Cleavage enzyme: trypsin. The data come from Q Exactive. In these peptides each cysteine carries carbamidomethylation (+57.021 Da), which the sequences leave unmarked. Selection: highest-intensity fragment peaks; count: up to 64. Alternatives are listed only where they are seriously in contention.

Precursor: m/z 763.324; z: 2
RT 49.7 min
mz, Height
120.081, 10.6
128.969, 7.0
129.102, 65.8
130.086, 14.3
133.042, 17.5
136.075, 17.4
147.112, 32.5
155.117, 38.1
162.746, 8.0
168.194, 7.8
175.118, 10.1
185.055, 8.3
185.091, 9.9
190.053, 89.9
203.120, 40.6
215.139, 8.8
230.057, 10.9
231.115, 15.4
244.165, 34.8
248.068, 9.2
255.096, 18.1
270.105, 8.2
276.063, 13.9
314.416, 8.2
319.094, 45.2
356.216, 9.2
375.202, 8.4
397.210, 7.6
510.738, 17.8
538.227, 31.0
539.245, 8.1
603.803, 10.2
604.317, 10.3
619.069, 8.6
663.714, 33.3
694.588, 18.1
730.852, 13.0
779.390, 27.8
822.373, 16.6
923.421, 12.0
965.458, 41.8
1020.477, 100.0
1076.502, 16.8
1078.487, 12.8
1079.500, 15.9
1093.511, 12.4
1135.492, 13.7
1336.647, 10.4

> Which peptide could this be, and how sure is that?
VMCDPTGQVCSSGK
ID confidence: 0.99

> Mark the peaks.
129.10	y1-H2O+
130.09	y1-NH3+
133.04	imm. C(cam)
147.11	y1+
203.12	a2+
231.12	b2+
510.74	y10++
538.23	y5+
822.37	y8+
923.42	y9+
1020.48	y10+
1135.49	y11+